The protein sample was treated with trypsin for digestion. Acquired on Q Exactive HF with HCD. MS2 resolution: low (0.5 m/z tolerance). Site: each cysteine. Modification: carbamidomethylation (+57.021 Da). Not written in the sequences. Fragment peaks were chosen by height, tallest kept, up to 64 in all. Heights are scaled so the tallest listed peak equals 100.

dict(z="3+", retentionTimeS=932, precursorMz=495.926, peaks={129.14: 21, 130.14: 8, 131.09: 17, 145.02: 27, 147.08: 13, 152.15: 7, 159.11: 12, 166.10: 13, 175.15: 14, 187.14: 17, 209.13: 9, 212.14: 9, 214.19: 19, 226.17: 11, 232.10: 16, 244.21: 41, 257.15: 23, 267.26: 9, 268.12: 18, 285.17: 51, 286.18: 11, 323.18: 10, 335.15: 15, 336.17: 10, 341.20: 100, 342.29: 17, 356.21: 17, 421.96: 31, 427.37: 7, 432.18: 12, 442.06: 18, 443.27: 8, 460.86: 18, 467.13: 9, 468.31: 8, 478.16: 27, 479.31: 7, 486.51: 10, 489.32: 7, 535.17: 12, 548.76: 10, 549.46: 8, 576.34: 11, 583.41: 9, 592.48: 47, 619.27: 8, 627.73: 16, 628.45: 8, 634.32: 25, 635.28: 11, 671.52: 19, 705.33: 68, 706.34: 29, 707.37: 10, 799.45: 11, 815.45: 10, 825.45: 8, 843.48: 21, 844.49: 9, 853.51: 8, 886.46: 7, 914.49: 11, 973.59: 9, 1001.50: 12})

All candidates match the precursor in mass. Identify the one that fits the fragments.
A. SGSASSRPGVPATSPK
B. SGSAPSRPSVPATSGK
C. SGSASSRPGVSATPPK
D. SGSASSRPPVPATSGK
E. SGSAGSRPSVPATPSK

Option C. Matched b and y ions stand at 14 for A, 8 for B, 16 for C, 9 for D and 11 for E.

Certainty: secure
Peak assignments: 145.02 [b(2)], 147.08 [y(1)], 152.15 [b(4) 2+], 226.17 [y(2)-H2O], 232.10 [b(3)], 244.21 [y(2)], 257.15 [y(5) 2+], 285.17 [b(4)-H2O], 323.18 [y(3)-H2O], 341.20 [y(3)], 427.37 [y(9) 2+], 548.76 [y(11) 2+], 592.48 [y(12) 2+], 627.73 [y(13) 2+], 671.52 [y(14) 2+], 853.51 [y(9)], 886.46 [b(10)], 973.59 [b(11)]